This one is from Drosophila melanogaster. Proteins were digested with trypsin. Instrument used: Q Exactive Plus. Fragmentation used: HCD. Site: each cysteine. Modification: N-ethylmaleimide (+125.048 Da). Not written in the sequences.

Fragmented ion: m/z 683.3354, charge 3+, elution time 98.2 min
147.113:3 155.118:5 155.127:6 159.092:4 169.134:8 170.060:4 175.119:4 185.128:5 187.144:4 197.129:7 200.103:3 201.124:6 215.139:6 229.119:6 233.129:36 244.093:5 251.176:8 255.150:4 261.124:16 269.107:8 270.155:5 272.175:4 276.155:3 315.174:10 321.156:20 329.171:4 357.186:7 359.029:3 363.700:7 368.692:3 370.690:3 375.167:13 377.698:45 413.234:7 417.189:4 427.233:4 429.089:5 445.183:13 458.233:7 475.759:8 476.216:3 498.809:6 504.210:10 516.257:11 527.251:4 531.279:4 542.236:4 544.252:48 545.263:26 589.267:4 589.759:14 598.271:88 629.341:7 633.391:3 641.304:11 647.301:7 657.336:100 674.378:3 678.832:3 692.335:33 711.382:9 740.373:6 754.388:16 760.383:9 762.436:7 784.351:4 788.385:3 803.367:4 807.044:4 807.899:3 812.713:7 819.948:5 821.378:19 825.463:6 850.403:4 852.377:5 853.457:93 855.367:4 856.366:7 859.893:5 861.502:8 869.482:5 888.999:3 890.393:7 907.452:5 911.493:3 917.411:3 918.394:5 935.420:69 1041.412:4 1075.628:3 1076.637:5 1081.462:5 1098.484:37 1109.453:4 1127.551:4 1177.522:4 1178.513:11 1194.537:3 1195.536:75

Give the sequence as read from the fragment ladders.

The precursor has m/z 683.3354 and charge 3+, which gives a neutral mass of 2046.984 Da.

The y-ion series, read from the C-terminus, with a start of 19.018 (water plus a proton):
y1 155.127: +136.109 = K(+8.01)
y2 270.155: +115.028 = D
y3 357.186: +87.031 = S
y4 458.233: +101.047 = T
y5 545.263: +87.030 = S
y6 692.335: +147.072 = F
y7 821.378: +129.043 = E
y8 935.420: +114.042 = N
y9 1098.484: +163.064 = Y
y10 1195.536: +97.052 = P
From the last y ion to the whole peptide (MH+): 852.46 = a gap (residues unknown)

The b-ion series, read from the N-terminus, with a start of 1.007 (one proton):
b? 445.183: +444.176 = a gap (residues unknown)
b? 544.252: +99.069 = V
b? 657.336: +113.084 = L/I
b? 754.388: +97.052 = P
b? 853.457: +99.069 = V

These singly charged ions give only part of the sequence: [444.176 Da]VLPVPYNEFSTSDK(+8). L stands for leucine or isoleucine, which have the same mass.

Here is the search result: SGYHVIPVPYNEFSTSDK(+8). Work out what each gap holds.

The gap of 444.176 is SGYH, calculated 444.176.
The peptide's calculated mass is 2046.978 Da.

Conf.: 0.99
Identified fragments:
155.127,y1
270.155,y2
357.186,y3
458.233,y4
545.263,y5
692.335,y6
821.378,y7
935.420,y8
1098.484,y9
1195.536,y10
598.271,y10++
445.183,b4
544.252,b5
657.336,b6
329.171,b6++
754.388,b7
377.698,b7++
853.457,b8
427.233,b8++
475.759,b9++
678.832,b12++
527.251,y5-H2O
803.367,y7-H2O
917.411,y8-H2O
918.394,y8-NH3
1081.462,y9-NH3
1177.522,y10-H2O
1178.513,y10-NH3
589.267,y10-H2O++
589.759,y10-NH3++
368.692,b7-H2O++
417.189,a4
516.257,a5
629.341,a6
825.463,a8
169.134,internal PV-CO
197.129,internal PV
233.129,internal PY-CO
244.093,internal NE
261.124,internal PY
375.167,internal PYN
504.210,internal PYNE